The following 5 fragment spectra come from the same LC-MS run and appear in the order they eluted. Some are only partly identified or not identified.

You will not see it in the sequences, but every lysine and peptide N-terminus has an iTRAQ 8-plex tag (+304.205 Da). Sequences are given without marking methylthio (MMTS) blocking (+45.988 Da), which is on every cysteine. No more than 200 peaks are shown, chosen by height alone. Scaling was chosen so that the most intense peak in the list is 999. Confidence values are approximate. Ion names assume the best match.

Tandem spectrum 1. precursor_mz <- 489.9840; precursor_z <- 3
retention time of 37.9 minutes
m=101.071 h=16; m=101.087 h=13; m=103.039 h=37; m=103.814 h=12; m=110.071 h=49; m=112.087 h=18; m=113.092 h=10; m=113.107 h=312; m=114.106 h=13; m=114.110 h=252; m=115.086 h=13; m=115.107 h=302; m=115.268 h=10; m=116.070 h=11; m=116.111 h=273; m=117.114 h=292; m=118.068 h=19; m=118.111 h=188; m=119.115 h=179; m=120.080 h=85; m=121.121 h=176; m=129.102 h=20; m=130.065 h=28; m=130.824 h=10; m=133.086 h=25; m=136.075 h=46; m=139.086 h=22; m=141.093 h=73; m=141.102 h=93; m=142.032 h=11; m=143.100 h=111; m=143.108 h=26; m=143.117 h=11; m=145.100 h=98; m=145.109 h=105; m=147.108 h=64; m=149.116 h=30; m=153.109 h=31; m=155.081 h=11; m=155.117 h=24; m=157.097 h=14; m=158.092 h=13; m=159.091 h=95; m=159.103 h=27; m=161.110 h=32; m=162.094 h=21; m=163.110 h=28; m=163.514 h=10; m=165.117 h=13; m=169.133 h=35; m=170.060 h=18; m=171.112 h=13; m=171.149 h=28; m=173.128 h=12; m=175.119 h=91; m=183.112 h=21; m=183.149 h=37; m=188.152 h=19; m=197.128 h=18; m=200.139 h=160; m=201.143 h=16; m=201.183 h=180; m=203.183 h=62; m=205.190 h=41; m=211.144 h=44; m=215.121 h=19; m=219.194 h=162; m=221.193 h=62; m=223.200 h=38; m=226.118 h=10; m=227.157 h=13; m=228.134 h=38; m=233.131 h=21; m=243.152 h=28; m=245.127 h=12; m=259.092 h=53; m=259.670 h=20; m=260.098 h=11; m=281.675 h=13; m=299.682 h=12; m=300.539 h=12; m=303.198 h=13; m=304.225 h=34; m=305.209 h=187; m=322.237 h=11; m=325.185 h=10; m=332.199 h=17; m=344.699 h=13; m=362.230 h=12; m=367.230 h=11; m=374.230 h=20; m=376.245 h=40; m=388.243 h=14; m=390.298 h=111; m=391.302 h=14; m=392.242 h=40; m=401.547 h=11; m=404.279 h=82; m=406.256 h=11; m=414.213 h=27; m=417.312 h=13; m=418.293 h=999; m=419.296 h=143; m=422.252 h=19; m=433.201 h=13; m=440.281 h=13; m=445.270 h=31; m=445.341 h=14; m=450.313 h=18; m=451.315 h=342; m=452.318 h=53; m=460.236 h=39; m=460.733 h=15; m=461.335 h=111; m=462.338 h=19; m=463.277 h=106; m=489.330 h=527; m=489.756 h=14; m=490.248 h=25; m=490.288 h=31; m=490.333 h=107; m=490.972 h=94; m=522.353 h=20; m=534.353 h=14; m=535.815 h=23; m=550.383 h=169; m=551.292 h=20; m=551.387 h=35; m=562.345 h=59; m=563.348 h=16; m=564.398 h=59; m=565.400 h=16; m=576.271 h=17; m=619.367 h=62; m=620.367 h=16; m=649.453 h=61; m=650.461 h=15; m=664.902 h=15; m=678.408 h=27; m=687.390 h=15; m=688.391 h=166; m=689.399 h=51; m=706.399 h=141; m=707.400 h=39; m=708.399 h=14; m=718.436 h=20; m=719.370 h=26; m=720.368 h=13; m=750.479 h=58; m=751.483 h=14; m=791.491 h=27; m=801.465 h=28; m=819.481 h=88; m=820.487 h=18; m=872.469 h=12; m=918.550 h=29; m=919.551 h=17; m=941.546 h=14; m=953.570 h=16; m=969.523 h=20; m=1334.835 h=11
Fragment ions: 451.315 (y1), 550.383 (y2), 649.453 (y3), 392.242 (b1), 463.277 (b2), 562.345 (b3), 619.367 (b4), 706.399 (b5), 819.481 (b6), 918.550 (b7), 445.270 (b2-18), 688.391 (b5-18), 801.465 (b6-18), 534.353 (a3), 678.408 (a5), 791.491 (a6), 228.134 (int. AVG), 305.209 (intact tag), 113.107 (reporter), 114.106 (reporter), 114.110 (reporter), 115.107 (reporter), 116.111 (reporter), 117.114 (reporter), 118.111 (reporter), 119.115 (reporter), 121.121 (reporter), 452.318 (y1 M+1), 551.387 (y2 M+1), 563.348 (b3 M+1), 620.367 (b4 M+1), 650.461 (y3 M+1), 689.399 (b5-18 M+1), 707.400 (b5 M+1), 708.399 (b5 M+2), 820.487 (b6 M+1), 919.551 (b7 M+1)
Peptide call: SAVGSLVVK
Est. probability: 98%

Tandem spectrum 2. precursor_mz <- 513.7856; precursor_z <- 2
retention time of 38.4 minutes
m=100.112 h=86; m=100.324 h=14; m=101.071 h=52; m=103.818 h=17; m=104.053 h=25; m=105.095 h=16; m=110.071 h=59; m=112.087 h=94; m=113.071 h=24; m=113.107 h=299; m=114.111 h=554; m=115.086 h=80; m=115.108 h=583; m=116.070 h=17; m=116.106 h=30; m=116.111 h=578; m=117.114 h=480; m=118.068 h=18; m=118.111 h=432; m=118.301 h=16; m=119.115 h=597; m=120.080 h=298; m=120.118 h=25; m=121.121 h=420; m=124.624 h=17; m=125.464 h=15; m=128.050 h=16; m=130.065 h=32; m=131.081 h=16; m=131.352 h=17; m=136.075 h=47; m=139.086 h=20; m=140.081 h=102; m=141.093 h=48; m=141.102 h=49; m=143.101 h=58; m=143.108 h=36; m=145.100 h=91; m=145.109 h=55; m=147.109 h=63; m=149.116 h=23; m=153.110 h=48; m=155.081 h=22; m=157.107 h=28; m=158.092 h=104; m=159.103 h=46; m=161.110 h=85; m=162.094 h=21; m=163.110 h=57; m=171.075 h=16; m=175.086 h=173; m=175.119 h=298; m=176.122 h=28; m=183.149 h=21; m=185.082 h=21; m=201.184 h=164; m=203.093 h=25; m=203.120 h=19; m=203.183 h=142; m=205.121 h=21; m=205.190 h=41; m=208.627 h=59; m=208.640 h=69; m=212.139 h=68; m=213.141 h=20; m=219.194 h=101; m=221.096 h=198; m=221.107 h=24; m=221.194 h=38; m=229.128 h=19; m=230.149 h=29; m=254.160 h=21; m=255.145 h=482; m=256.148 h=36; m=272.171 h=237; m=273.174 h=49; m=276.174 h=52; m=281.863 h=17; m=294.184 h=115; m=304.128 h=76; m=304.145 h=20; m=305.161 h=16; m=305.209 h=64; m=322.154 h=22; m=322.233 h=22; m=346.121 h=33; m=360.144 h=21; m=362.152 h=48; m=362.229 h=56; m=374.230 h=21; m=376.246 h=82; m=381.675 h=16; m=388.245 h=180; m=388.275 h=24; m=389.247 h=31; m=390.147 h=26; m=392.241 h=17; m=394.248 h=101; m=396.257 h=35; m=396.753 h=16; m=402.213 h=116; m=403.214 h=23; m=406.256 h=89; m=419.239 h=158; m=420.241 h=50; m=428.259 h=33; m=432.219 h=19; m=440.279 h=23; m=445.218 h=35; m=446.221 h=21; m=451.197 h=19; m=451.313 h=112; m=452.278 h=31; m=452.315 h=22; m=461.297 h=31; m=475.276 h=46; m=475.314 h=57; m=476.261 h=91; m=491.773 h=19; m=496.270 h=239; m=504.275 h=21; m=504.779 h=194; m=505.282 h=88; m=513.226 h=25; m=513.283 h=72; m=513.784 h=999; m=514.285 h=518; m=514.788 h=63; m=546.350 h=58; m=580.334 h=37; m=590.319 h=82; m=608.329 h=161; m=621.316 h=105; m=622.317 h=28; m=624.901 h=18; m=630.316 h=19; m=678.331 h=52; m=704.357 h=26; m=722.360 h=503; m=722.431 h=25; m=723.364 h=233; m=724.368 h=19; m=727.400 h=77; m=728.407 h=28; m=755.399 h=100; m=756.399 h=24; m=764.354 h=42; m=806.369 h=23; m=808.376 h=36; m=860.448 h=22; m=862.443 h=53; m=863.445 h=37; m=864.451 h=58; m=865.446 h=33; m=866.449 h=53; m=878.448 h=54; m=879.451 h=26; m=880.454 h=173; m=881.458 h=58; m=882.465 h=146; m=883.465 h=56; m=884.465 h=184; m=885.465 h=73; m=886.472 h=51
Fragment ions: none made
Peptide call: not identified

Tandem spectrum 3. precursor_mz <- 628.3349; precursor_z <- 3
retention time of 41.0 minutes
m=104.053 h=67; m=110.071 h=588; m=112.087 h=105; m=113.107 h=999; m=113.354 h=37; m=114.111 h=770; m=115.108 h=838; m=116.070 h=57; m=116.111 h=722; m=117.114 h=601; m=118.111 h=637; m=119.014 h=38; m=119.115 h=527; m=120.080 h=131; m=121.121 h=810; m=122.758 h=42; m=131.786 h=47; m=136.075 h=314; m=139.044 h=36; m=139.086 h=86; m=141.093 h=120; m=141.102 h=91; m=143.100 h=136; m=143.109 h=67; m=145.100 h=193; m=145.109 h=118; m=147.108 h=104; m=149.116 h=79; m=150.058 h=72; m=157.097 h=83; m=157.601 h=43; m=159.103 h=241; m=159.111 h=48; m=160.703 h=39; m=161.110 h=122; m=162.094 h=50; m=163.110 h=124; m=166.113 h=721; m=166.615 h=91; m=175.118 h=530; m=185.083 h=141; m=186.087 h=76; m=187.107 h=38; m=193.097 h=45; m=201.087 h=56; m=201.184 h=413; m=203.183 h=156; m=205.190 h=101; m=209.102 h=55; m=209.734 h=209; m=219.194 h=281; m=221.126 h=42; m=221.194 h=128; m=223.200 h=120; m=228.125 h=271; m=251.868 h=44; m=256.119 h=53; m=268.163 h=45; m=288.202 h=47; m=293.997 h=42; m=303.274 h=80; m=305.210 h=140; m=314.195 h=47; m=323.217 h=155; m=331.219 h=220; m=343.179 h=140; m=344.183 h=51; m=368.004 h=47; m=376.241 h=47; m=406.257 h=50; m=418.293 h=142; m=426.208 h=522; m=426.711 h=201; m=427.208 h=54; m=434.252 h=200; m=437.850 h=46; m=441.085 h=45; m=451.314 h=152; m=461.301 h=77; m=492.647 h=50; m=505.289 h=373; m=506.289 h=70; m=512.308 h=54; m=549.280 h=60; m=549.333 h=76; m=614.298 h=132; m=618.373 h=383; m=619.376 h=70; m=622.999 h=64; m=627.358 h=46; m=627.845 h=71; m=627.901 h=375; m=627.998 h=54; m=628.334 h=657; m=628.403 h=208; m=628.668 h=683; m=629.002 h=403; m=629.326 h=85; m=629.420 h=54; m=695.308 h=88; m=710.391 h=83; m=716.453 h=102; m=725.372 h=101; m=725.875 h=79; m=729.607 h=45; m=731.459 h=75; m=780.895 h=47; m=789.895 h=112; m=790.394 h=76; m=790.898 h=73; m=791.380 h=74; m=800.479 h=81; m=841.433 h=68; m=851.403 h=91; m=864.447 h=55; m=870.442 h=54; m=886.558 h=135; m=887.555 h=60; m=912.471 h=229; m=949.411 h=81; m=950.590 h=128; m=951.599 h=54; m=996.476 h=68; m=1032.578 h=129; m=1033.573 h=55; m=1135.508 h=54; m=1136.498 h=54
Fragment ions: 175.118 (y1), 331.219 (y2), 166.113 (y2^2), 851.403 (y7), 426.208 (y7^2), 725.372 (y13^2), 434.252 (b1), 505.289 (b2), 618.373 (b3), 731.459 (b4), 1032.578 (b7), 314.195 (y2-17), 157.601 (y2-17^2), 614.298 (y5-17), 949.411 (y8-17), 1135.508 (y10-17), 800.479 (b5-18), 406.257 (a1), 628.334 (precursor^3), 112.087 (imm(R-17)), 136.075 (imm(Y)), 305.210 (intact tag), 113.107 (reporter), 114.111 (reporter), 115.108 (reporter), 116.111 (reporter), 117.114 (reporter), 118.111 (reporter), 119.115 (reporter), 121.121 (reporter), 166.615 (y2^2 M+1), 426.711 (y7^2 M+1), 427.208 (y7^2 M+2), 506.289 (b2 M+1), 619.376 (b3 M+1), 628.668 (precursor^3 M+1), 629.002 (precursor^3 M+2), 725.875 (y13^2 M+1), 1033.573 (b7 M+1)
Peptide call: EAILSVDGYNADRR
Est. probability: 95%

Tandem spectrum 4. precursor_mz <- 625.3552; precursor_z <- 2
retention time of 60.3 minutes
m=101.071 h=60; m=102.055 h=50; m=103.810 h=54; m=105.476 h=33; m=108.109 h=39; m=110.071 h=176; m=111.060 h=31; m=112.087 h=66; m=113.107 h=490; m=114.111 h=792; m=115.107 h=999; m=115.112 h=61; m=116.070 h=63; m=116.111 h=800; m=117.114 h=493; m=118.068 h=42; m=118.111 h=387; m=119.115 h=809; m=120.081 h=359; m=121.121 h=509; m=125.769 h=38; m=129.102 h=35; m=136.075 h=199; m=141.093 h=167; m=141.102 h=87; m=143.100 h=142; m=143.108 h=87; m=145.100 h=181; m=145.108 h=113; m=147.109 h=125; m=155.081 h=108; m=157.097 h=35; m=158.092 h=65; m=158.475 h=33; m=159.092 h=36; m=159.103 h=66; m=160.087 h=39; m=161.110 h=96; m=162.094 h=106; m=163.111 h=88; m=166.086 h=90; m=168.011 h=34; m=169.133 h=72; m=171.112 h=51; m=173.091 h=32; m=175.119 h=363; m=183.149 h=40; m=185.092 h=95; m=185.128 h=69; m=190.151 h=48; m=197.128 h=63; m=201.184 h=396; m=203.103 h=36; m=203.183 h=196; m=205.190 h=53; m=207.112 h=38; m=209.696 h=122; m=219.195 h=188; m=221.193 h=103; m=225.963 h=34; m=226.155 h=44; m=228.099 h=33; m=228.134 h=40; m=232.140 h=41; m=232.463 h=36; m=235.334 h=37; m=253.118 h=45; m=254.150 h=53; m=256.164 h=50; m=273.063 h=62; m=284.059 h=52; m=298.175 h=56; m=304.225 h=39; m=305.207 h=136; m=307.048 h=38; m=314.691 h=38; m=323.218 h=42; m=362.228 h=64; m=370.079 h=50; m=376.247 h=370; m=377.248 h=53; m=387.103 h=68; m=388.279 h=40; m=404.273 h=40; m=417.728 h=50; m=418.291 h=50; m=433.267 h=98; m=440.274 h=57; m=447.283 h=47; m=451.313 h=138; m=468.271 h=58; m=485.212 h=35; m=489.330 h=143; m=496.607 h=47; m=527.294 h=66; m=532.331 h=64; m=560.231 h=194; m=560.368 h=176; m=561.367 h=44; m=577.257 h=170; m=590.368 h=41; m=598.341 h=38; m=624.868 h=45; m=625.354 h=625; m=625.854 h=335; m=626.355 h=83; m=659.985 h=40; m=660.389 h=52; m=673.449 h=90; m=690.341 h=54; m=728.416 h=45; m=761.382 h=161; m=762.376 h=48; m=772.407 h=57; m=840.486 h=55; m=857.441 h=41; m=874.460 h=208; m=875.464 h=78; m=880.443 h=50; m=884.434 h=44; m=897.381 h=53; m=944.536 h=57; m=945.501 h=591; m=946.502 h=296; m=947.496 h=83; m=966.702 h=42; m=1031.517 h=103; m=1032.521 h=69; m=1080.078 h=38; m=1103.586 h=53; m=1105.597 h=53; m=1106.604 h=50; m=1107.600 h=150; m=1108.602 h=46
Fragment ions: 175.119 (y1), 577.257 (y5), 690.341 (y6), 761.382 (y7), 874.460 (y8), 376.247 (b1), 489.330 (b2), 560.368 (b3), 673.449 (b4), 158.092 (y1-17), 560.231 (y5-17), 857.441 (y8-17), 625.354 (precursor^2), 254.150 (int. PGV), 112.087 (imm(R-17)), 113.107 (reporter), 114.111 (reporter), 115.107 (reporter), 115.112 (reporter), 116.111 (reporter), 117.114 (reporter), 118.111 (reporter), 119.115 (reporter), 121.121 (reporter), 377.248 (b1 M+1), 561.367 (b3 M+1), 625.854 (precursor^2 M+1), 626.355 (precursor^2 M+2), 875.464 (y8 M+1)
Peptide call: ALALPGVCR
Est. probability: 65%

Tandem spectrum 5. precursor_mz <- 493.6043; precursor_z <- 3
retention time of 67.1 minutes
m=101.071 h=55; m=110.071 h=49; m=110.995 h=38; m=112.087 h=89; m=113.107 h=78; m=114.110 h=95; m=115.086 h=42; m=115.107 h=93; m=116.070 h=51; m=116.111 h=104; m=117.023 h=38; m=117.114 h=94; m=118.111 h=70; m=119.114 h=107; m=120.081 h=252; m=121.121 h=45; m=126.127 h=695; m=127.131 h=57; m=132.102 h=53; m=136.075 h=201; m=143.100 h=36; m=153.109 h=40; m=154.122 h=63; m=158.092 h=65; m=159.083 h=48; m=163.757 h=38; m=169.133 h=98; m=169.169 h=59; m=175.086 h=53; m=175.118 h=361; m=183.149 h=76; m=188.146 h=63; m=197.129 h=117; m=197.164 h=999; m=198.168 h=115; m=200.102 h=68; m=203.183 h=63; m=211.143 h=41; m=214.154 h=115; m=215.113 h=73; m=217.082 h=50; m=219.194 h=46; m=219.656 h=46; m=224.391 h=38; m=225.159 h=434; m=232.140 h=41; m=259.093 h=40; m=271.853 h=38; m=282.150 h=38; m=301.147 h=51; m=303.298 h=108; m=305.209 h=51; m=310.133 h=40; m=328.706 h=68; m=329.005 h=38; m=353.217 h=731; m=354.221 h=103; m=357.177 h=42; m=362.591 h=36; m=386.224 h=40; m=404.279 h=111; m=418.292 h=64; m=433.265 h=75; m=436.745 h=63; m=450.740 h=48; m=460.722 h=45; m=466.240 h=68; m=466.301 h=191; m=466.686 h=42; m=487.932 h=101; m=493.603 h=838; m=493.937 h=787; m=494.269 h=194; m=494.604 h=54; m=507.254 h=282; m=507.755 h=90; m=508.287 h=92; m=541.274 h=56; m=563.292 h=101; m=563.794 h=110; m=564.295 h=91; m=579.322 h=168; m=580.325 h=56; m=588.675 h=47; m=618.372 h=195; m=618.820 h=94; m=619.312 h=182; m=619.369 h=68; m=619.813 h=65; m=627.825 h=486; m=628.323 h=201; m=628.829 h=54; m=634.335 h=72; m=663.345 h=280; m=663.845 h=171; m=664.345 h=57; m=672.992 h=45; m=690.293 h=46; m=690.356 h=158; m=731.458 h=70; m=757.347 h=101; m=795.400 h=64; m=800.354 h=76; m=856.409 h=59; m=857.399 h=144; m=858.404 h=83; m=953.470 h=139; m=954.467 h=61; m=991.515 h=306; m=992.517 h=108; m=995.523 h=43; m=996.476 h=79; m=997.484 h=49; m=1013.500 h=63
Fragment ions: none made
Peptide call: no reliable match

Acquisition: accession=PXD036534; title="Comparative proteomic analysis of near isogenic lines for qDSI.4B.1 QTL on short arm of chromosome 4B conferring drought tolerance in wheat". The material is from Triticum aestivum. Near-isogenic wheat lines differing at the drought tolerance QTL qDSI.4B.1 on chromosome 4BS (tolerant versus susceptible isolines) were grown under well-watered or drought stress conditions, and flag leaves were sampled 7 days after anthesis. Leaf proteomes were compared by iTRAQ 8-plex labelling to find proteins behind the tolerance, with three biological replicates. Conditions of this sample: strain: near-isogenic line pair qDSI.4B.1-8; material: flag leaf; time: 7 days after anthesis; fraction: 8. Digestion protease: trypsin. Run on Q Exactive HF.